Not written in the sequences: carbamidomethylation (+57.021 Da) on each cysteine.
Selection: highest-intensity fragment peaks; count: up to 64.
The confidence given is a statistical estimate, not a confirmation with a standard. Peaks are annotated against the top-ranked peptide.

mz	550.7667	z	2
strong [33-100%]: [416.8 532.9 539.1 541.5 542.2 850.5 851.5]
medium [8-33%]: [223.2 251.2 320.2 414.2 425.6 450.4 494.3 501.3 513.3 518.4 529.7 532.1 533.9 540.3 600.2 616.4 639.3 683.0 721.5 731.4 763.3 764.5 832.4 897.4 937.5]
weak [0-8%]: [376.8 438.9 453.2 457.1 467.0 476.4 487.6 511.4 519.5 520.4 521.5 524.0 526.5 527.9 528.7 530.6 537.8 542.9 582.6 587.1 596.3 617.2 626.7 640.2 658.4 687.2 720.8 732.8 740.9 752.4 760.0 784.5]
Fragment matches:
m/z 850.5: y8
m/z 416.8: y8-H2O²⁺
m/z 541.5: p-H2O²⁺
m/z 851.5: y8 13C
m/z 501.3: y5
m/z 616.4: y6
m/z 251.2: b2
m/z 763.3: y7
m/z 223.2: a2
m/z 600.2: b5
m/z 937.5: y9
m/z 320.2: b3-H2O
m/z 414.2: y4
m/z 764.5: y7 13C
m/z 832.4: y8-H2O
m/z 897.4: b8
m/z 617.2: y6 13C
m/z 784.5: b7
m/z 687.2: b6
Putative peptide: YSSFDSPLGK 99%
Modified residues: none | Formula: C50H73N11O17 | Theoretical neutral mass: 1099.5186 Da | Precursor mass error: +0.2 ppm | Cleavages seen: 8 of 9 | Protein match: Xylose isomerase (KP509_03G048400, A0A8T2V7G7) | Location: 430-439 | Precursor neutral mass: 1099.519 Da | Order not fixed by the main ion series: G9-K10

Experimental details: organism=Ceratopteris richardii. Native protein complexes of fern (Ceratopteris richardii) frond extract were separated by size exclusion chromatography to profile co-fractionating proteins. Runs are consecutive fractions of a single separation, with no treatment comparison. The sample: run type: fraction series; material: frond extract; extract: native extract, size exclusion chromatography. Proteins were subjected to digestion with trypsin. The instrument in this experiment was Orbitrap Fusion. Fragments were measured at unit resolution, so match them within 0.5 m/z.